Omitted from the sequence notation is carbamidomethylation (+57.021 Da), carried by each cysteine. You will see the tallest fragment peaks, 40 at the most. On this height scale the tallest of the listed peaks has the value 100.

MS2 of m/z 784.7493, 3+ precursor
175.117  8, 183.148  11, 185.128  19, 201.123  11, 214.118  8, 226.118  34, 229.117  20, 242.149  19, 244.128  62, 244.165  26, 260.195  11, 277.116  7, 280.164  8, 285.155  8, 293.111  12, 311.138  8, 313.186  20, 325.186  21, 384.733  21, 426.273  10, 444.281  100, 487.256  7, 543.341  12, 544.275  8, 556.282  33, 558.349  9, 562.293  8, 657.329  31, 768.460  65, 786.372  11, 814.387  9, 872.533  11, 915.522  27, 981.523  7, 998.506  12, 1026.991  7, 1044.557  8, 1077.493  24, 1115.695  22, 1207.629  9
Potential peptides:
#1 ALQLDTDGLAFYEFPQVPSLK, fairly confident, 90%
Modifications: none; Precursor error: +9.0 ppm; Intensity explained: 60%; Cleavages seen: 12 of 20; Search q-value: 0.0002; From protein: Uncharacterized protein (PTTT1_LOCUS14237, A0A8J9S2C8); Position in protein: 142-162; Observed mass: 2351.226 Da; Order not shown by the fragments: A1-L2, D5-G8, L9-A10, P15-Q16, P18-S19, L20-K21
Peak assignments: 185.128 (b_2), 201.123 (int(SL)), 226.118 (int(PQ)), 229.117 (int(LD)), 242.149 (int(LQ)), 260.195 (y_2), 277.116 (int(EF)), 293.111 (int(YE)), 311.138 (int(FY)), 313.186 (b_3), 325.186 (int(PQV)), 384.733 (y_7++), 426.273 (b_4), 444.281 (y_4), 543.341 (y_5), 768.460 (y_7), 814.387 (b_8), 915.522 (y_8), 998.506 (b_10), 1044.557 (y_9), 1207.629 (y_10)

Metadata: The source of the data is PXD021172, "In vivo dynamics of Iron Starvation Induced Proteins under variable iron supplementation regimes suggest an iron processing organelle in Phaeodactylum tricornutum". The biological material was derived from Phaeodactylum tricornutum. Recorded for this sample: material: cells. Protein digestion was performed with trypsin. Spectra were acquired on Q Exactive Plus.